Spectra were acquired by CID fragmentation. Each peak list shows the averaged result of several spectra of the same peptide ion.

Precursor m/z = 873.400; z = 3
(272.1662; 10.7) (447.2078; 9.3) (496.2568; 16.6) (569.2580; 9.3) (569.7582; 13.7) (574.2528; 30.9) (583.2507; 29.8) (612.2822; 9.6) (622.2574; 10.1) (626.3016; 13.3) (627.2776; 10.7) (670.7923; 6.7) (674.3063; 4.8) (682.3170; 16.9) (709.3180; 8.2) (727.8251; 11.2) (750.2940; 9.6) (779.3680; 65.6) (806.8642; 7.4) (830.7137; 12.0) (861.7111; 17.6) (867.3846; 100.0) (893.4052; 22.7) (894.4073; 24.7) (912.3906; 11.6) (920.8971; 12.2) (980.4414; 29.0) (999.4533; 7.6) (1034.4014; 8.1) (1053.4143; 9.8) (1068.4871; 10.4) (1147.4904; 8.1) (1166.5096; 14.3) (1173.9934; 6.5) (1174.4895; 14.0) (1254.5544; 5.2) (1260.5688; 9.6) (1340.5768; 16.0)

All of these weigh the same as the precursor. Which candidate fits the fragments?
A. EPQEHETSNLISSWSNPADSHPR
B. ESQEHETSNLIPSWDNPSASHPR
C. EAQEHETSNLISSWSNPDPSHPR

The answer is EPQEHETSNLISSWSNPADSHPR, option A.

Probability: 99%
What each peak is:
mz,ion
867.3846,parent-H2O^3+
779.3680,y7
583.2507,b10^2+
980.4414,y9
894.4073,y8 13C
893.4052,y8
682.3170,y6
496.2568,y4
1340.5768,y12
1166.5096,y10
1174.4895,b21^2+ 13C
627.2776,y11^2+
272.1662,y2
750.2940,b6
1260.5688,b11-H2O
447.2078,y8^2+
1034.4014,b9-H2O
1147.4904,b10-H2O
999.4533,y18^2+
670.7923,y12^2+
1173.9934,b21^2+
674.3063,b12-H2O^2+